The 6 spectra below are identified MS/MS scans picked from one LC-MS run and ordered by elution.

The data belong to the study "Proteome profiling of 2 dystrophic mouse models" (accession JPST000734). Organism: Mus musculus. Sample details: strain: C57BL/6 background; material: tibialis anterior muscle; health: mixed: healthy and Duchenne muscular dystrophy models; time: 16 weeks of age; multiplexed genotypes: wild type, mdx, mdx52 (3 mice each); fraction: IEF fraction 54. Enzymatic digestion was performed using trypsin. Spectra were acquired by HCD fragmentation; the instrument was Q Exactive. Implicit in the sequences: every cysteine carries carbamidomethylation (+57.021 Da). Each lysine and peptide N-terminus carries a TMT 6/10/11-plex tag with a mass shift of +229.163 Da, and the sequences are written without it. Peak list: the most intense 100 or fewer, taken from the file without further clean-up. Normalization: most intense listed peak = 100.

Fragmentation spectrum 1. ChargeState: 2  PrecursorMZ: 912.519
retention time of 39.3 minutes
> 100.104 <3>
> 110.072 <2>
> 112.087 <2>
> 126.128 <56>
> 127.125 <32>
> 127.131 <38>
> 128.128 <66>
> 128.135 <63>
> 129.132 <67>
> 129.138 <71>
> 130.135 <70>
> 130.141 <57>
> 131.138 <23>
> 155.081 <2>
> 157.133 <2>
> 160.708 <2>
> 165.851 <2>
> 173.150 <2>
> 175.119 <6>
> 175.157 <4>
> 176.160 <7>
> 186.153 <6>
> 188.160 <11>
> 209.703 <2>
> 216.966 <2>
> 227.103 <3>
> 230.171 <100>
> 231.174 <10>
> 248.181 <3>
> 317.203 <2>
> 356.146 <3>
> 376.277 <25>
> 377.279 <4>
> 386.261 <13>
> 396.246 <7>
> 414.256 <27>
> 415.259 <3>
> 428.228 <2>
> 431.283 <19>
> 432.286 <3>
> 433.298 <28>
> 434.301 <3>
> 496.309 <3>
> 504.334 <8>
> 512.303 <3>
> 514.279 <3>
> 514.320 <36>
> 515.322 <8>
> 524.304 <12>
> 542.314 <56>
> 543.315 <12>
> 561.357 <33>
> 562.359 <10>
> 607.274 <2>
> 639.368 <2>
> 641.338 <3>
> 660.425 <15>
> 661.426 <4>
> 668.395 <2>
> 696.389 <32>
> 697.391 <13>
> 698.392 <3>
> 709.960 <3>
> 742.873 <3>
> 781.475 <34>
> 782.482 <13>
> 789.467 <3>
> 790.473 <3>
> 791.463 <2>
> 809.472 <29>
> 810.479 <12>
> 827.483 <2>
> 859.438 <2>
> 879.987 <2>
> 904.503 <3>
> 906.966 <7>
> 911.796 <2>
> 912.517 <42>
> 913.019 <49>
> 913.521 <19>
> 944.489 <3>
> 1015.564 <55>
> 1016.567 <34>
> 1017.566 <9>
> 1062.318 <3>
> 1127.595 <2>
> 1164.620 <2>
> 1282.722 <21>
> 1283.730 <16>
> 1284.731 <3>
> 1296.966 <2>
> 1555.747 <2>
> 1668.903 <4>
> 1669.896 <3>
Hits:
1. PSQPGIPEEVGAGK (0.99)
Measured neutral mass: 1823.023 Da
Peptide ends: one end was not made by the enzyme
Ions assigned:
- reporter ion, 126.128
- reporter ion, 127.125
- reporter ion, 127.131
- reporter ion, 128.128
- reporter ion, 128.135
- reporter ion, 129.132
- reporter ion, 129.138
- reporter ion, 130.135
- reporter ion, 130.141
- reporter ion, 131.138
- internal PG, 155.081
- internal PE, 227.103
- cleaved tag, 230.171
- cleaved tag M+1, 231.174
- internal PEE, 356.146
- y(1), 376.277
- y(1) M+1, 377.279
- a(2), 386.261
- b(2)-H2O, 396.246
- b(2), 414.256
- b(2) M+1, 415.259
- y(2), 433.298
- y(2) M+1, 434.301
- y(3), 504.334
- a(3), 514.320
- a(3) M+1, 515.322
- b(3)-H2O, 524.304
- b(3), 542.314
- b(3) M+1, 543.315
- y(4), 561.357
- y(4) M+1, 562.359
- b(4), 639.368
- y(5), 660.425
- y(5) M+1, 661.426
- a(5), 668.395
- b(5), 696.389
- b(5) M+1, 697.391
- b(5) M+2, 698.392
- a(6), 781.475
- a(6) M+1, 782.482
- y(6), 789.467
- b(6)-H2O, 791.463
- b(6), 809.472
- b(6) M+1, 810.479
- parent 2+, 912.517
- parent 2+ M+1, 913.019
- parent 2+ M+2, 913.521
- y(8), 1015.564
- y(8) M+1, 1016.567
- y(8) M+2, 1017.566
- b(9), 1164.620
- y(11), 1282.722
- y(11) M+1, 1283.730
- y(11) M+2, 1284.731

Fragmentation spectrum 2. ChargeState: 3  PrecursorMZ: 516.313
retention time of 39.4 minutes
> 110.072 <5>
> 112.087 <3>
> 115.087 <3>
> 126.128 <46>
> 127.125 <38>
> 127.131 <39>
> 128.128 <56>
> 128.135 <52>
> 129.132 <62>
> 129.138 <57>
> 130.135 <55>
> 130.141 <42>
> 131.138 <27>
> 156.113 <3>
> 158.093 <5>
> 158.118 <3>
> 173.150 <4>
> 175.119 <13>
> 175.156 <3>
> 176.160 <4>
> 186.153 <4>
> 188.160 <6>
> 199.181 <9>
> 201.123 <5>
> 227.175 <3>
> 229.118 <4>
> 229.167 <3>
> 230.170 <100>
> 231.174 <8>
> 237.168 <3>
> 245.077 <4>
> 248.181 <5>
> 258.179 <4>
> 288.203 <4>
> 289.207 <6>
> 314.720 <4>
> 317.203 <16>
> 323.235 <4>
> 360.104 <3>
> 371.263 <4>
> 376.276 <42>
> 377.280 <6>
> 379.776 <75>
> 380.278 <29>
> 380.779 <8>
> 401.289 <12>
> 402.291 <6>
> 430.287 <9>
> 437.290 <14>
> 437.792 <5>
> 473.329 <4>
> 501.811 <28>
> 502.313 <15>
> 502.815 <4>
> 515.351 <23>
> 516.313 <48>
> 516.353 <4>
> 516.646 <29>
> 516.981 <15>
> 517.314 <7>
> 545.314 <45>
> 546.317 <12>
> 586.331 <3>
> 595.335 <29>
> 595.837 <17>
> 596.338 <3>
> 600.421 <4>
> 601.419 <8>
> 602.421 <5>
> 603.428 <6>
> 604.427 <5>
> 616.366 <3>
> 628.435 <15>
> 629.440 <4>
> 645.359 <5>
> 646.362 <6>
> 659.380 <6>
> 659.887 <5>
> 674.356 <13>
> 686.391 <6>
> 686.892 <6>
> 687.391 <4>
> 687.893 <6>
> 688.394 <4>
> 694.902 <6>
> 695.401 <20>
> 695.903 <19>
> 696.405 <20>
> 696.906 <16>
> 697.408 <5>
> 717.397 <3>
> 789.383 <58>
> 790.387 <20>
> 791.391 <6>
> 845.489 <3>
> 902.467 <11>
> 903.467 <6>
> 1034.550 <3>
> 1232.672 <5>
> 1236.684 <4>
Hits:
1. SLDEDLIRK (0.99)
Measured neutral mass: 1545.917 Da
Peptide ends: one end was not made by the enzyme
Ions assigned:
- imm(R-NH3), 112.087
- reporter ion, 126.128
- reporter ion, 127.125
- reporter ion, 127.131
- reporter ion, 128.128
- reporter ion, 128.135
- reporter ion, 129.132
- reporter ion, 129.138
- reporter ion, 130.135
- reporter ion, 130.141
- reporter ion, 131.138
- internal LI-CO, 199.181
- internal LD-CO, 201.123
- internal LI, 227.175
- internal LD, 229.118
- cleaved tag, 230.170
- cleaved tag M+1, 231.174
- internal DE, 245.077
- y(2)-NH3 2+, 258.179
- a(1), 289.207
- y(3)-NH3 2+, 314.720
- b(1), 317.203
- y(3) 2+, 323.235
- internal DED, 360.104
- y(4)-NH3 2+, 371.263
- y(1), 376.276
- y(1) M+1, 377.280
- y(4) 2+, 379.776
- y(4) 2+ M+1, 380.278
- y(4) 2+ M+2, 380.779
- b(2), 430.287
- y(5) 2+, 437.290
- y(5) 2+ M+1, 437.792
- y(6) 2+, 501.811
- y(6) 2+ M+1, 502.313
- y(6) 2+ M+2, 502.815
- parent 3+, 516.313
- parent 3+ M+1, 516.646
- parent 3+ M+2, 516.981
- parent 3+ M+3, 517.314
- b(3), 545.314
- b(3) M+1, 546.317
- b(8) 2+, 586.331
- y(3)-NH3, 628.435
- y(3)-NH3 M+1, 629.440
- a(4), 646.362
- b(4), 674.356
- b(5), 789.383
- b(5) M+1, 790.387
- b(5) M+2, 791.391
- b(6), 902.467
- b(6) M+1, 903.467

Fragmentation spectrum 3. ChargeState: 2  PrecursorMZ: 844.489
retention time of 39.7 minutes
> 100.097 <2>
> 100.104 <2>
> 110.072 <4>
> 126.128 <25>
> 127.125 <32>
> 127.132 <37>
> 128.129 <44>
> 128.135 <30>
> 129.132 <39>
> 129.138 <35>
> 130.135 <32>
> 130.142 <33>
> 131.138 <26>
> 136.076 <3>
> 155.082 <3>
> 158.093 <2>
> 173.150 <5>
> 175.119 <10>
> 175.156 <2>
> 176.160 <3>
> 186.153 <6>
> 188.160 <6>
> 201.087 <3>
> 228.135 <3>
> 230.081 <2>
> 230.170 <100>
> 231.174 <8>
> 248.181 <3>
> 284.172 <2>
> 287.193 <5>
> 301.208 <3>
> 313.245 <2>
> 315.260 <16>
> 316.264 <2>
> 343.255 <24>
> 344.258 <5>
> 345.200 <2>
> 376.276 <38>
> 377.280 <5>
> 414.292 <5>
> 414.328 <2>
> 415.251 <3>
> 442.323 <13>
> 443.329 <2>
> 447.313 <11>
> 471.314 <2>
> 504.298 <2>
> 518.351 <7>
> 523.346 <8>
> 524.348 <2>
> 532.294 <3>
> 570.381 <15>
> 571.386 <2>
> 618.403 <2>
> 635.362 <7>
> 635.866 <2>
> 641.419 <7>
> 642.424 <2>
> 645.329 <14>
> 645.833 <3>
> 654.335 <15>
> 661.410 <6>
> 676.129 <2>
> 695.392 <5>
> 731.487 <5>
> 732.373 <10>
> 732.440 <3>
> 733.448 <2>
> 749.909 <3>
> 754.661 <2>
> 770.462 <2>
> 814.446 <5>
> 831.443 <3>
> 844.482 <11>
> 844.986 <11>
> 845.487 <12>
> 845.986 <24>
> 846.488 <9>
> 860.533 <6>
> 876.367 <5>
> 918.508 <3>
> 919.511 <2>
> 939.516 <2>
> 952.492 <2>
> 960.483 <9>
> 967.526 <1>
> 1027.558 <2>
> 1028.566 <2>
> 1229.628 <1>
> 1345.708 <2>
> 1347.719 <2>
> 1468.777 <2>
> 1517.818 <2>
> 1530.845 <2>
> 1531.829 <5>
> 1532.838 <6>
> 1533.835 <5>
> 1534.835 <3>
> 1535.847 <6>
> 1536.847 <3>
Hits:
1. IVQAEGEAE[Methyl]AAK (0.90)
Measured neutral mass: 1686.963 Da
Ions assigned:
- reporter ion, 126.128
- reporter ion, 127.125
- reporter ion, 127.132
- reporter ion, 128.129
- reporter ion, 128.135
- reporter ion, 129.132
- reporter ion, 129.138
- reporter ion, 130.135
- reporter ion, 130.142
- reporter ion, 131.138
- cleaved tag, 230.170
- cleaved tag M+1, 231.174
- a(1), 315.260
- a(1) M+1, 316.264
- b(1), 343.255
- b(1) M+1, 344.258
- y(1), 376.276
- y(1) M+1, 377.280
- a(2), 414.328
- b(2), 442.323
- b(2) M+1, 443.329
- y(2), 447.313
- y(3), 518.351
- b(3), 570.381
- b(3) M+1, 571.386
- b(4), 641.419
- b(4) M+1, 642.424
- y(4), 661.410
- y(5), 732.440
- y(5) M+1, 733.448
- b(5), 770.462
- parent 2+, 844.482
- parent 2+ M+1, 844.986
- parent 2+ M+2, 845.487
- parent 2+ M+3, 845.986
- y(7), 918.508
- y(7) M+1, 919.511
- b(8), 1027.558
- b(8) M+1, 1028.566
- y(10)-NH3, 1229.628
- y(11), 1345.708

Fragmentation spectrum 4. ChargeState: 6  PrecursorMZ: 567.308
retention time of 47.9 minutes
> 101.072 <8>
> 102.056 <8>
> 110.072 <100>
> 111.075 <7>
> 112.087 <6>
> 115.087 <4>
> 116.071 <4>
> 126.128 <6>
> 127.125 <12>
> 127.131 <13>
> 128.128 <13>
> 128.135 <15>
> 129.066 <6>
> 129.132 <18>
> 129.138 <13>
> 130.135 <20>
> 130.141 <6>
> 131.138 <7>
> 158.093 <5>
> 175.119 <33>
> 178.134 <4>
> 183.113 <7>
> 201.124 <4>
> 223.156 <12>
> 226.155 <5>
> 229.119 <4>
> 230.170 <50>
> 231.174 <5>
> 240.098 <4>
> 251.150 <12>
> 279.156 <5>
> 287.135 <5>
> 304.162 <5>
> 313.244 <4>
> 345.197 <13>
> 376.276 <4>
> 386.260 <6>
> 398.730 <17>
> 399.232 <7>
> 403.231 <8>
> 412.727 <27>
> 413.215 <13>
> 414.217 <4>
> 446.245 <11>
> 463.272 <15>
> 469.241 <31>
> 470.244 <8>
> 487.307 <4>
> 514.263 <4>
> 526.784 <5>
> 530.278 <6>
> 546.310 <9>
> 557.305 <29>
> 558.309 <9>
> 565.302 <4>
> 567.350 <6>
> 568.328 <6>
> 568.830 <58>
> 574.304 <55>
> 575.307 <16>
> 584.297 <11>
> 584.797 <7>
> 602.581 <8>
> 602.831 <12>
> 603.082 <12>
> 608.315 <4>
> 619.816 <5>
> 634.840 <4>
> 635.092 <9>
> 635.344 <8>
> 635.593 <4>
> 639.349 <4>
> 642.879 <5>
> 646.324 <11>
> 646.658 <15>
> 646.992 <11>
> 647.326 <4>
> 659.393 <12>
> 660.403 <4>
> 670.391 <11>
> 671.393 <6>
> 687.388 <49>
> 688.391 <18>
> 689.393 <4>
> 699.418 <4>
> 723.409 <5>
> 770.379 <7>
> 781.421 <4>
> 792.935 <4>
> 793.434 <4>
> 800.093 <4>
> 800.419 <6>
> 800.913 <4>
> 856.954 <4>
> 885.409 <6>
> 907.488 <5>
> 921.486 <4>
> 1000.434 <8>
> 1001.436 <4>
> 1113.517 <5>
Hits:
1. DTQLHLDDALRGQEDLKEQLAM[Oxidation]VER selected as M+1 (0.90)
Measured neutral mass: 3397.804 Da (M+1 peak)
Ions assigned:
- imm(Q), 101.072
- imm(E), 102.056
- imm(H), 110.072
- imm(H) M+1, 111.075
- imm(R-NH3), 112.087
- reporter ion, 126.128
- reporter ion, 127.125
- reporter ion, 127.131
- reporter ion, 128.128
- reporter ion, 128.135
- reporter ion, 129.132
- reporter ion, 129.138
- reporter ion, 130.135
- reporter ion, 130.141
- reporter ion, 131.138
- y(1)-NH3, 158.093
- y(1), 175.119
- internal LD-CO, 201.124
- internal LH-CO, 223.156
- internal LD, 229.119
- cleaved tag, 230.170
- cleaved tag M+1, 231.174
- internal LH, 251.150
- y(2)-NH3, 287.135
- y(2), 304.162
- b(1), 345.197
- y(3), 403.231
- b(5) 2+, 412.727
- b(2), 446.245
- internal KE, 487.307
- b(7) 2+, 526.784
- a(3), 546.310
- y(5)-CH4SO, 557.305
- y(5)-CH4SO M+1, 558.309
- b(3), 574.304
- b(3) M+1, 575.307
- b(8) 2+, 584.297
- b(8) 2+ M+1, 584.797
- b(9) 2+, 619.816
- b(15) 3+, 646.324
- b(15) 3+ M+1, 646.658
- b(15) 3+ M+2, 646.992
- b(15) 3+ M+3, 647.326
- a(4), 659.393
- y(6)-CH4SO, 670.391
- y(6)-CH4SO M+1, 671.393
- b(4), 687.388
- b(4) M+1, 688.391
- b(4) M+2, 689.393

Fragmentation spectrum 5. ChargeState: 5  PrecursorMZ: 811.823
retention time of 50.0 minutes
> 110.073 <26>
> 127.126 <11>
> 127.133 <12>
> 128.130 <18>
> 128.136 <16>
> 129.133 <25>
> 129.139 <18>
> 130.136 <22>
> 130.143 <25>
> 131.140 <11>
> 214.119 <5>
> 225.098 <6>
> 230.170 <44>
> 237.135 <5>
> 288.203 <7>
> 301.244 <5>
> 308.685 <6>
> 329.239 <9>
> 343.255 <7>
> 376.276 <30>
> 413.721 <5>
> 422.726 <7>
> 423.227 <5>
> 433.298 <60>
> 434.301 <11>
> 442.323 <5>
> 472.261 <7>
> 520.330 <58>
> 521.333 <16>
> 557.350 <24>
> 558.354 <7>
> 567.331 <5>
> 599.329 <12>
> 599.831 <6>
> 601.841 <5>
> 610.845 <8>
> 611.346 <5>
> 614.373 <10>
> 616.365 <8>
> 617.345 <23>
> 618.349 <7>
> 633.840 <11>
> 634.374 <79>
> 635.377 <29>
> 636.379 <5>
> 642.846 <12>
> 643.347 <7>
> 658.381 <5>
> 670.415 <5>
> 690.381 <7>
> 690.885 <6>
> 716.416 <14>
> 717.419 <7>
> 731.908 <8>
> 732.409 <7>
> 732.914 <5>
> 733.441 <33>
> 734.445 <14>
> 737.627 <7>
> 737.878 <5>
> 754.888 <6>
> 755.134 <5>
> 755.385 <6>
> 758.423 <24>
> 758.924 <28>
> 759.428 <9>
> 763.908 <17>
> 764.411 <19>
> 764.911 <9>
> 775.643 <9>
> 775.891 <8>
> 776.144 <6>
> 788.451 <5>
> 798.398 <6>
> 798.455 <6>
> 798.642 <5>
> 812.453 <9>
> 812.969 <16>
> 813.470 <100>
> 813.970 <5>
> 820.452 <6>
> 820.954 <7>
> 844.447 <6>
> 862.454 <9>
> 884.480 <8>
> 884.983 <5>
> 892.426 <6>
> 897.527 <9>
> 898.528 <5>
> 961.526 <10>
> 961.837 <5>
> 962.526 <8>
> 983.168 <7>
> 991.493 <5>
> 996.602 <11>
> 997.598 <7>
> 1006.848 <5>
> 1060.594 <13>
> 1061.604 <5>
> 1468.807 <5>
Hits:
1. VLDGM[Oxidation]TVVHSIELQATDGHDRPLTDCTIVNSGK selected as M+2 (0.98)
Measured neutral mass: 4054.079 Da (M+2 peak)
Ions assigned:
- imm(H), 110.073
- reporter ion, 127.126
- reporter ion, 127.133
- reporter ion, 128.130
- reporter ion, 128.136
- reporter ion, 129.133
- reporter ion, 129.139
- reporter ion, 130.136
- reporter ion, 130.143
- reporter ion, 131.140
- internal VN, 214.119
- internal HS, 225.098
- cleaved tag, 230.170
- internal VH, 237.135
- a(1), 301.244
- y(4)-H2O 2+, 308.685
- b(1), 329.239
- y(1), 376.276
- y(2), 433.298
- y(2) M+1, 434.301
- b(2), 442.323
- y(3), 520.330
- y(3) M+1, 521.333
- b(3), 557.350
- b(3) M+1, 558.354
- b(9) 2+, 599.329
- b(9) 2+ M+1, 599.831
- b(4), 614.373
- y(4)-H2O, 616.365
- y(4)-NH3, 617.345
- y(4)-NH3 M+1, 618.349
- b(10)-H2O 2+, 633.840
- y(4), 634.374
- y(4) M+1, 635.377
- y(4) M+2, 636.379
- b(10) 2+, 642.846
- b(10) 2+ M+1, 643.347
- b(11)-H2O 2+, 690.381
- b(11)-H2O 2+ M+1, 690.885
- y(5)-NH3, 716.416
- y(5)-NH3 M+1, 717.419
- y(5), 733.441
- y(5) M+1, 734.445
- b(12) 2+, 763.908
- b(12) 2+ M+1, 764.411
- b(12) 2+ M+2, 764.911
- b(6)-CH4SO, 798.455
- b(13) 2+, 820.452
- b(13) 2+ M+1, 820.954
- b(6)-H2O, 844.447
- b(6), 862.454
- b(14) 2+, 884.480
- b(14) 2+ M+1, 884.983
- b(7)-CH4SO, 897.527
- b(7)-CH4SO M+1, 898.528
- b(7), 961.526
- b(7) M+1, 962.526
- b(8), 1060.594
- b(8) M+1, 1061.604

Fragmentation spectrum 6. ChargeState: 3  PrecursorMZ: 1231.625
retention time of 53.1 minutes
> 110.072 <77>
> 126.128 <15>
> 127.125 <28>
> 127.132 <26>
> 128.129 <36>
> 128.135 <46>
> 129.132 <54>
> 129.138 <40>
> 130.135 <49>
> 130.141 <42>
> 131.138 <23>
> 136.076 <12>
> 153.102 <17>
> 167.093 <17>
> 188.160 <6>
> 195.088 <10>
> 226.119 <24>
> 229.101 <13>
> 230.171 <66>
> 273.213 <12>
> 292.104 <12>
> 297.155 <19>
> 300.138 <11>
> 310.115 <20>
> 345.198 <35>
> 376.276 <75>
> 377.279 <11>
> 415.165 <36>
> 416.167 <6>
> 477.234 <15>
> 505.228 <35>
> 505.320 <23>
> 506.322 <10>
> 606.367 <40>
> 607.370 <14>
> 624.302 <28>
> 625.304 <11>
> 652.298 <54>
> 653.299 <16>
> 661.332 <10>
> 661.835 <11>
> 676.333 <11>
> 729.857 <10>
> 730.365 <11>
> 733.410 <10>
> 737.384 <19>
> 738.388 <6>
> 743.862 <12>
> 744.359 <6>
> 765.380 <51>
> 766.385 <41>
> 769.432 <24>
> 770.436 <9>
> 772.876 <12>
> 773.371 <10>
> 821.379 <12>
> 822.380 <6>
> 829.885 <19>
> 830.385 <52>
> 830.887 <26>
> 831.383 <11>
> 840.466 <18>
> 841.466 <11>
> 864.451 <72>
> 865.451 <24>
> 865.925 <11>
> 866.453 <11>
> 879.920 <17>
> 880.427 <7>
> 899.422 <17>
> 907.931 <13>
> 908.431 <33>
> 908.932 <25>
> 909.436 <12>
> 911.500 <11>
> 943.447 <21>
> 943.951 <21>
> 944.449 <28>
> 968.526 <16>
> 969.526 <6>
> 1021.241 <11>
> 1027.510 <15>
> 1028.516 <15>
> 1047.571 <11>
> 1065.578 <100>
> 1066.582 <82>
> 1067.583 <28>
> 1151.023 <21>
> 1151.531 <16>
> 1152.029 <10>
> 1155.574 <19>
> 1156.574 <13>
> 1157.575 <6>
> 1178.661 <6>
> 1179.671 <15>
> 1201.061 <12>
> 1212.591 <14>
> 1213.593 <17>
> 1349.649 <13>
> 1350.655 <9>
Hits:
1. DCFIVYQGHHGDVGAPMADVILPGAAYTEK selected as M+3 (0.99)
Measured neutral mass: 3691.853 Da (M+3 peak)
Ions assigned:
- imm(H), 110.072
- reporter ion, 126.128
- reporter ion, 127.125
- reporter ion, 127.132
- reporter ion, 128.129
- reporter ion, 128.135
- reporter ion, 129.132
- reporter ion, 129.138
- reporter ion, 130.135
- reporter ion, 130.141
- reporter ion, 131.138
- imm(Y), 136.076
- internal GH-CO, 167.093
- internal GH, 195.088
- internal GAP, 226.119
- internal PM, 229.101
- cleaved tag, 230.171
- internal PGAA, 297.155
- internal APM, 300.138
- internal HGD, 310.115
- b(1), 345.198
- y(1), 376.276
- y(1) M+1, 377.279
- internal PMAD, 415.165
- internal PMAD M+1, 416.167
- a(2), 477.234
- b(2), 505.228
- y(2), 505.320
- y(2) M+1, 506.322
- y(3), 606.367
- y(3) M+1, 607.370
- a(3), 624.302
- a(3) M+1, 625.304
- b(3), 652.298
- b(3) M+1, 653.299
- a(4), 737.384
- a(4) M+1, 738.388
- b(10) 2+, 743.862
- b(10) 2+ M+1, 744.359
- b(4), 765.380
- b(4) M+1, 766.385
- y(4), 769.432
- y(4) M+1, 770.436
- b(12) 2+, 829.885
- b(12) 2+ M+1, 830.385
- b(12) 2+ M+2, 830.887
- b(12) 2+ M+3, 831.383
- y(5), 840.466
- y(5) M+1, 841.466
- b(5), 864.451
- b(5) M+1, 865.451
- b(5) M+2, 866.453
- b(14)-NH3 2+, 899.422
- b(14) 2+, 907.931
- b(14) 2+ M+1, 908.431
- b(14) 2+ M+2, 908.932
- b(14) 2+ M+3, 909.436
- y(6), 911.500
- b(15) 2+, 943.447
- b(15) 2+ M+1, 943.951
- b(15) 2+ M+2, 944.449
- y(7), 968.526
- y(7) M+1, 969.526
- b(6), 1027.510
- b(6) M+1, 1028.516
- y(8)-H2O, 1047.571
- y(8), 1065.578
- y(8) M+1, 1066.582
- y(8) M+2, 1067.583
- b(7), 1155.574
- b(7) M+1, 1156.574
- b(7) M+2, 1157.575
- y(9), 1178.661
- y(9) M+1, 1179.671
- b(8), 1212.591
- b(8) M+1, 1213.593
- b(9), 1349.649
- b(9) M+1, 1350.655